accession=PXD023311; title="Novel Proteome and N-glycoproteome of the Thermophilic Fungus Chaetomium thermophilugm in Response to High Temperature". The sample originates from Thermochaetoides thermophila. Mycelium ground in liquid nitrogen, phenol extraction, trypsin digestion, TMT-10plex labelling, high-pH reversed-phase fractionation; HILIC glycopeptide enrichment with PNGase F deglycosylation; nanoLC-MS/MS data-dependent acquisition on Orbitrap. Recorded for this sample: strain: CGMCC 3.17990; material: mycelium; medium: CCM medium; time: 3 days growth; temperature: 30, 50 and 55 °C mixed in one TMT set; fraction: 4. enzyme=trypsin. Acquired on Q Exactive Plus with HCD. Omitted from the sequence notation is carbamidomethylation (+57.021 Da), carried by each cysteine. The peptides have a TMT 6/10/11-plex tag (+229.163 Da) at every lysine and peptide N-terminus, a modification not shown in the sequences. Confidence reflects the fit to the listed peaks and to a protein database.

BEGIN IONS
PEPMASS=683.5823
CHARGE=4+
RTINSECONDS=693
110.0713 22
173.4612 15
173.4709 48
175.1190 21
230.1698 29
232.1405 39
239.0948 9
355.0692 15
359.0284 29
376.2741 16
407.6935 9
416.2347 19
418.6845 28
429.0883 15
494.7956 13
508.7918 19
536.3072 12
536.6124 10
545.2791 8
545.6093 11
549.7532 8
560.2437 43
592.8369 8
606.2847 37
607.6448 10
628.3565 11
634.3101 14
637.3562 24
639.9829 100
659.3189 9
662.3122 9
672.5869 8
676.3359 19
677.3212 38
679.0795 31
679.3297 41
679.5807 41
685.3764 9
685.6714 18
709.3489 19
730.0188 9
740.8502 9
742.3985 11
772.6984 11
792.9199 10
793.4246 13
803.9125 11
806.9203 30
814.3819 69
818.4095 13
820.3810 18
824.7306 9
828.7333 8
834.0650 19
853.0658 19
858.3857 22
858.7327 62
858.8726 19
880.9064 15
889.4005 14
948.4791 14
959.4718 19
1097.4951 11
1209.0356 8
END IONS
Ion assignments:
y_1 +R 175.1190
y_2 +G 232.1405
y_6 606.2847
y_7 +A 677.3212
y_8 +H 814.3819
y_8++ 407.6935
y_11 +PAD 1097.4951
y_20+++ 772.6984
b_2 +AD 416.2347
b_3 +E 545.2791
b_4 +N 659.3189
b_5++ +K 508.7918
b_7++ +PA 592.8369
b_8++ +A 628.3565
b_9++ +N 685.3764
b_10++ +N 742.3985
b_14++ 959.4718
b_15+++ +H 685.6714
b_16+++ +A 709.3489
b_20+++ 834.0650
b_21+++ +G 853.0658
p-H2O++++ 679.0795
p-NH3++++ 679.3297
Imm-H 110.0713
tag ion 230.1698
p-NH3++++ isotope 679.5807
Leading candidate: ADENKPAANNEPADHASASEGR + a sodium ion in place of a proton (+21.982 Da) (site open)
Match confidence: 90%
Protein: RRM domain-containing protein (CTHT_0034440, G0S6C7); Protein positions: 32-53